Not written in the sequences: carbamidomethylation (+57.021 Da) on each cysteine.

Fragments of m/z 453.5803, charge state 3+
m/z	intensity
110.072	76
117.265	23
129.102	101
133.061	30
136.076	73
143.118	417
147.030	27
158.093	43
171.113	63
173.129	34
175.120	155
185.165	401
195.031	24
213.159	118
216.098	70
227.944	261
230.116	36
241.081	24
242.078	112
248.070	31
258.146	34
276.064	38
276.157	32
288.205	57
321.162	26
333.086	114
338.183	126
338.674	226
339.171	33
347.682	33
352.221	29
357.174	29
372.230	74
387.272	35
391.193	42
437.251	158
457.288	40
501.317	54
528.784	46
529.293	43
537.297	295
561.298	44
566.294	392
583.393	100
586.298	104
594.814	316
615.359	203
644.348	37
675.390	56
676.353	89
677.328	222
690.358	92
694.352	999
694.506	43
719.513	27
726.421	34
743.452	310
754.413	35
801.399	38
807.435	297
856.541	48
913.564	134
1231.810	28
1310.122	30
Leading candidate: AVDCGIKNNVIR
Assignment confidence: near certain, 99%
Modified residues: only the fixed ones; Calculated mass: 1357.7136 Da; Precursor mass error: +4.0 ppm; Intensity explained: 36%; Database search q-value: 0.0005; Specificity: one end was not made by the enzyme; Order taken from the database: none
Peak assignments:
175.12	y1
288.21	y2
387.27	y3
501.32	y4
615.36	y5
743.45	y6
372.23	y6++
856.54	y7
913.56	y8
457.29	y8++
537.30	y9++
594.81	y10++
644.35	y11++
171.11	b2
158.09	y1-NH3
726.42	y6-NH3
528.78	y9-NH3++
586.30	y10-NH3++
143.12	a2
258.15	a3
333.09	DCG internal

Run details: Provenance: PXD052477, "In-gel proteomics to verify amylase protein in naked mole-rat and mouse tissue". Species in the dataset: Mus musculus and Heterocephalus glaber. The sample: extract: in-gel tryptic digest. Protein digestion was performed with trypsin. These are HCD spectra acquired on Orbitrap Exploris 480.